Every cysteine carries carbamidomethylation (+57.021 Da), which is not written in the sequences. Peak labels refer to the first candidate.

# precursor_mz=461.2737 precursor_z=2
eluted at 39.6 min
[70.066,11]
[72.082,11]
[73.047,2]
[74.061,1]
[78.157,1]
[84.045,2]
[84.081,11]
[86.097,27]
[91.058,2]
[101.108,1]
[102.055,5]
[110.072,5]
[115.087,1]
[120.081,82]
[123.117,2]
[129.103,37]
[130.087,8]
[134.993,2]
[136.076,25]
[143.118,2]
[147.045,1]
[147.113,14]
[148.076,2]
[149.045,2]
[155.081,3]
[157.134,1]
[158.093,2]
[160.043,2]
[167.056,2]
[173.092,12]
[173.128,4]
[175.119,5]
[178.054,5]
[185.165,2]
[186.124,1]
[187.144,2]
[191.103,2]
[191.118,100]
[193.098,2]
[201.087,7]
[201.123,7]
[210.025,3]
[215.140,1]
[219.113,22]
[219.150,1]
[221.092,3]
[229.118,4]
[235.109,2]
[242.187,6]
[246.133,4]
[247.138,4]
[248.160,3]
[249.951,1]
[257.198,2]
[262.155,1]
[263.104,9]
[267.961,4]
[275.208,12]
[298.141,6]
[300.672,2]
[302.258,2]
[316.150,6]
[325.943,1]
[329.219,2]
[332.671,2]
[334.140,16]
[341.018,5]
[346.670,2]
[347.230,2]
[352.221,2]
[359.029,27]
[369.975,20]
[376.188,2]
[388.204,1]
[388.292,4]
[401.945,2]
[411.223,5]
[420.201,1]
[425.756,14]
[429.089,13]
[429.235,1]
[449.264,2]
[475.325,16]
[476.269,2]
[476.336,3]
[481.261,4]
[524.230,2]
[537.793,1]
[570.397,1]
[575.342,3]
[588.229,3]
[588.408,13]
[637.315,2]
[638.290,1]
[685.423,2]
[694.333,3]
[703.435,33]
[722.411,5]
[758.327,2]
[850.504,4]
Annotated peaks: y1 +K 147.113; y2 +K 275.208; y3 +L 388.292; y4 +S 475.325; y5 +I 588.408; y6 +D 703.435; y6^2 352.221; y7 +F 850.504; y7^2 425.756; b2 +AF 219.113; b3 +D 334.140; y1-H2O 129.103; y1-NH3 130.087; y2-H2O 257.198; y5-H2O 570.397; y6-H2O 685.423; a2 191.118; int. IS-CO 173.128; int. IS 201.123; int. DI 229.118; int. FD-CO 235.109; int. LK 242.187; int. FD 263.104; int. DIS-H2O 298.141; int. DIS 316.150; int. SLK 329.219; int. FDI 376.188; int. DISL 429.235; K-NH3 immonium 84.081; L/I immonium 86.097; K immonium 101.108; F immonium 120.081
Best candidate: AFDISLKK - 99%
PTMs: none
Monoisotopic mass: 920.5331 Da
Precursor mass error: -0.3 ppm
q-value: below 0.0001
Protein match: Ubiquinol cytochrome c reductase subunit QCR7 (QCR, D8LK78)
Position in protein: 68-75
Order not shown by the fragments: none

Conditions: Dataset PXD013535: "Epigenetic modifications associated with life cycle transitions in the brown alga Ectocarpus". Species sampled: Ectocarpus siliculosus. Recorded for this sample: strain: Ec32; material: histones from isolated nuclei; extract: acid-extracted histones, SDS-PAGE gel band, protease digest. Peptides were produced with trypsin as the protease. Run on Q Exactive HF-X, fragmented with HCD.